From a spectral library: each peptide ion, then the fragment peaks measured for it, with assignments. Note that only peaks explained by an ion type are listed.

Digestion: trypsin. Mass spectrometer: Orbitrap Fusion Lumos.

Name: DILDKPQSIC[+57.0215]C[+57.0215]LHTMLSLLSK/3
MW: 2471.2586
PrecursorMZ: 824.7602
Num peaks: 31
110.071 18 immonium H
129.102 56 y1-H2O+
130.086 11 y1-NH3+
133.043 5 immonium C(cam)
147.113 18 y1+
198.124 6 internal PQ-CO
201.123 100 a2+
216.134 8 y2-H2O+
226.118 32 internal PQ
229.118 51 b2+
234.145 35 y2+
244.129 20 internal DK
295.140 5 internal PQS-H2O
313.150 10 internal PQS
342.202 5 b3+
347.229 14 y3+
357.214 7 internal LDK
433.209 7 internal TMLS
457.231 6 b4+
547.348 6 y5+
731.865 5 y12++
790.881 6 b13++
791.470 10 y7+
892.522 14 y8+
1029.567 21 y9+
1302.678 5 y11+
1681.800 12 b14+
1773.883 9 y15-NH3+
1870.930 10 y16-NH3+
1887.948 78 y16+
1994.949 20 b17-H2O+
Probability correct: 99%

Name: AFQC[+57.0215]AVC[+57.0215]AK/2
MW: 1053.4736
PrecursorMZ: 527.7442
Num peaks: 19
101.071 37 immonium Q
120.081 81 immonium F
129.102 22 y1-H2O+
130.086 7 y1-NH3+
133.042 14 immonium C(cam)
147.113 21 y1+
191.117 100 a2+
218.149 15 y2+
219.112 18 b2+
232.076 10 internal C[+57.0215]A
276.136 15 internal FQ
331.144 14 internal C[+57.0215]AV
347.170 10 b3+
378.180 57 y3+
477.248 18 y4+
548.285 41 y5+
708.315 90 y6+
819.349 53 y7-NH3+
836.374 39 y7+
Probability correct: 99%

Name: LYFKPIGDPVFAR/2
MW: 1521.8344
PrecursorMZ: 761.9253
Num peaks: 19
120.081 8 immonium F
136.075 7 immonium Y
175.118 4 y1+
183.149 3 internal PI-CO
197.128 1 internal PV
211.143 1 internal PI
249.159 20 a2+
276.170 22 internal FK
277.152 24 b2+
383.192 3 internal PIGD
424.223 3 b3+
572.321 1 y5-NH3+
589.344 70 y5+
874.476 5 y8+
934.493 1 b8+
954.505 3 y9-NH3+
971.528 100 y9+
1099.623 14 y10+
1246.692 5 y11+
Probability correct: 99%